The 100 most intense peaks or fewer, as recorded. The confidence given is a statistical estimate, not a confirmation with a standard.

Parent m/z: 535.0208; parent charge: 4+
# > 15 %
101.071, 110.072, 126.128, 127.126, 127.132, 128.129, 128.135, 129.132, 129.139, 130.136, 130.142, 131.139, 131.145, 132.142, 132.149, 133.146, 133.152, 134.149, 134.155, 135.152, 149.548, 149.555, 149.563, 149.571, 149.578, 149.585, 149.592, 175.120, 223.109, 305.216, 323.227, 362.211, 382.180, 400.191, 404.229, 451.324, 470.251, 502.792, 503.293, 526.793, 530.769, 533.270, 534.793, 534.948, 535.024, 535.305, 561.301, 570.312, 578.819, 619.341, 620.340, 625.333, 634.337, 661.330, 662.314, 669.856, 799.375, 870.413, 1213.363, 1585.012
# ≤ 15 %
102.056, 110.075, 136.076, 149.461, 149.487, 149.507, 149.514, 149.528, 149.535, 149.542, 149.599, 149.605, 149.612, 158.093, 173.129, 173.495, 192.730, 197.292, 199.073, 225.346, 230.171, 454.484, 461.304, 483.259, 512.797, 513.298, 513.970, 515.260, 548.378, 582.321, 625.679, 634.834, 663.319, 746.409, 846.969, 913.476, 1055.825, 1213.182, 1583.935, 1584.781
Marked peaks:
101.07	Q immonium
102.06	E immonium
110.07	H immonium
126.13	reporter ion
127.13	reporter ion
127.13	reporter ion
128.13	reporter ion
128.14	reporter ion
129.13	reporter ion
129.14	reporter ion
130.14	reporter ion
130.14	reporter ion
131.14	reporter ion
131.15	reporter ion
132.14	reporter ion
132.15	reporter ion
133.15	reporter ion
133.15	reporter ion
134.15	reporter ion
134.16	reporter ion
135.15	reporter ion
158.09	y1-NH3
175.12	y1
305.22	whole tag
362.21	b3++
400.19	y6++
404.23	y3
470.25	b5++
515.26	y4-H2O
526.79	b6++
530.77	parent-NH3++++
533.27	y4
535.02	parent++++
561.30	b7-H2O++
570.31	b7++
625.33	b8-H2O++
634.34	b8++
634.83	b8++ isotope
662.31	y5
663.32	y5 isotope
669.86	b9++
799.38	y6
870.41	y7
Putative peptide: [TMTpro]-RFDSELSQAHEETQR (prob. 0.99)
Molecular formula: C83[13C]7H142N26[15N]2O32 | Calculated monoisotopic mass: 2136.0520 Da | Precursor mass error: +1.0 ppm | Explained intensity: 56% | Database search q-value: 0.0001 | Protein match: Unconventional myosin-XVIIIa (Myo18a, Q9JMH9) | Residues: 1458-1472 | Organism: Mus musculus | Observed mass: 2136.054 Da

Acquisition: Source species: Mus musculus. Digestion: trypsin. Spectra were recorded on Orbitrap Fusion using HCD fragmentation.